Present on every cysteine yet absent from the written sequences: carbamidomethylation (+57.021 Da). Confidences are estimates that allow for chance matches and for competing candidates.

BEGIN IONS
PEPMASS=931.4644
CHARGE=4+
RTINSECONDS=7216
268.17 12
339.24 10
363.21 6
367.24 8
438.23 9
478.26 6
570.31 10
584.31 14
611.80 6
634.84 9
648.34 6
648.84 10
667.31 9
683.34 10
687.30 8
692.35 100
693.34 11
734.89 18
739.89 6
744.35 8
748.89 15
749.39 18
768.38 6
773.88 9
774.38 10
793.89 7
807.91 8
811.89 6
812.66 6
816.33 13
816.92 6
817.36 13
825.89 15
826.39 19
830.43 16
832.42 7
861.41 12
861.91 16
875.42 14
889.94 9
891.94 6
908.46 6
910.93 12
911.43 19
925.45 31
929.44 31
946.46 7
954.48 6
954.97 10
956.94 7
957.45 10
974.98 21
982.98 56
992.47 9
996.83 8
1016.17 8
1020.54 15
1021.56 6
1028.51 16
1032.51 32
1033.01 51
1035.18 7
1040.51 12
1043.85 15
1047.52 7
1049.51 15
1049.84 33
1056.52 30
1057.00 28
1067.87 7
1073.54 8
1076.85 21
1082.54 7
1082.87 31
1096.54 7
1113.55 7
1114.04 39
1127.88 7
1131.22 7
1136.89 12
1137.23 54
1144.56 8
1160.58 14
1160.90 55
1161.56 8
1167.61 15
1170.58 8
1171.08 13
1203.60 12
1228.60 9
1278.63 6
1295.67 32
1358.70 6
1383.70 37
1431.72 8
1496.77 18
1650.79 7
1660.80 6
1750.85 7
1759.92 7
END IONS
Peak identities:
* 692.35 = b12++
* 982.98 = y17++
* 1033.01 = y18++ M+1
* 1114.04 = y19++
* 1383.70 = b12
* 1049.84 = b27+++ M+1
* 1032.51 = y18++
* 1496.77 = b13
* 749.39 = b13++ M+1
* 1028.51 = b18-NH3++
* 830.43 = b14++
* 1167.61 = b10
* 1049.51 = b27+++
* 1020.54 = b9
* 748.89 = b13++
* 584.31 = b10++
* 1160.58 = b30+++
* 1171.08 = y20++ M+1
* 1136.89 = b29+++
* 683.34 = b12-H2O++
* 438.23 = b4
* 634.84 = b11++
* 889.94 = y15++
* 996.83 = b25+++
* 1170.58 = y20++
* 1082.54 = b28+++
* 1650.79 = y14
* 478.26 = y4
* 816.92 = y14-H2O++
* 908.46 = b16++
* 1358.70 = y12
* 954.48 = y16++
* 1278.63 = y22++
* 739.89 = b13-H2O++
Leading candidate: (pyro)-QKPTPRSELFTDIYVGEQYEHRTTQGTVYAKP (0.99)
Mods: cyclisation to pyroglutamate on the N-terminus
Mass error: -2.5 ppm
Matched intensity: 43%
Cleavages seen: 17 of 31
Protein's organism: Trypanosoma cruzi
Order not shown by the fragments: Q1-T4, P5-L9, Y19-E20, H21-Q25, G26-T27, K31-P32

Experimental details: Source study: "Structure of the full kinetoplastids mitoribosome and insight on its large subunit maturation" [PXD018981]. Species listed for the study: Leishmania tarentolae and Trypanosoma cruzi cruzi. Protease used: trypsin. MS/MS acquired on Q Exactive.